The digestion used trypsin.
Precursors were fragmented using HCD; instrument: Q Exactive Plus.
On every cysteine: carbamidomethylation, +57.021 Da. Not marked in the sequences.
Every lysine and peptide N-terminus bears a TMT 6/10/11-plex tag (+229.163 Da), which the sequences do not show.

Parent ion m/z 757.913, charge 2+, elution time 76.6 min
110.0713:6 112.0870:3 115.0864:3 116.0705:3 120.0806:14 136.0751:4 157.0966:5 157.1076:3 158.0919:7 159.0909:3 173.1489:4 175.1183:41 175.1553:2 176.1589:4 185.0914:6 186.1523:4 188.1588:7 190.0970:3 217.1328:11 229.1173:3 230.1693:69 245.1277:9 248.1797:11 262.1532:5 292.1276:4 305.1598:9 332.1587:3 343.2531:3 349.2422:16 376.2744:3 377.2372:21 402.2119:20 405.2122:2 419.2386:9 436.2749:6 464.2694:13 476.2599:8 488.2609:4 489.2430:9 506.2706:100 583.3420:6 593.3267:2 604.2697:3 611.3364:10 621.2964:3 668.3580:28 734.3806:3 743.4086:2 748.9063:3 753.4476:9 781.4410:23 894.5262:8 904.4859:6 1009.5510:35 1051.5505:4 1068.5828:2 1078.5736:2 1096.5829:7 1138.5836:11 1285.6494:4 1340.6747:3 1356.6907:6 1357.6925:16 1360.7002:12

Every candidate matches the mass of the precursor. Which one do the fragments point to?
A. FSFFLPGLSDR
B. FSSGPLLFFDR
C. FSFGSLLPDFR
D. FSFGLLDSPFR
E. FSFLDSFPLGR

Answer: D (FSFGLLDSPFR).

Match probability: 99%
Peak annotations: 175.1183 (y1), 419.2386 (y3), 506.2706 (y4), 621.2964 (y5), 734.3806 (y6), 904.4859 (y8), 1051.5505 (y9), 1138.5836 (y10), 377.2372 (b1), 464.2694 (b2), 611.3364 (b3), 668.3580 (b4), 781.4410 (b5), 894.5262 (b6), 1009.5510 (b7), 1096.5829 (b8), 157.1076 (y1-H2O), 158.0919 (y1-NH3), 305.1598 (y2-NH3), 402.2119 (y3-NH3), 488.2609 (y4-H2O), 489.2430 (y4-NH3), 604.2697 (y5-NH3), 593.3267 (b3-H2O), 1078.5736 (b8-H2O), 349.2422 (a1), 436.2749 (a2), 583.3420 (a3), 753.4476 (a5), 1068.5828 (a8), 748.9063 (precursor-H2O 2+), 157.0966 (int(SP-CO)), 185.0914 (int(SP)), 217.1328 (int(PF-CO)), 229.1173 (int(LD)), 245.1277 (int(PF)), 292.1276 (int(SFG)), 332.1587 (int(SPF)), 405.2122 (int(SFGL)), 112.0870 (immonium R-NH3), 120.0806 (immonium F), 230.1693 (cleaved tag)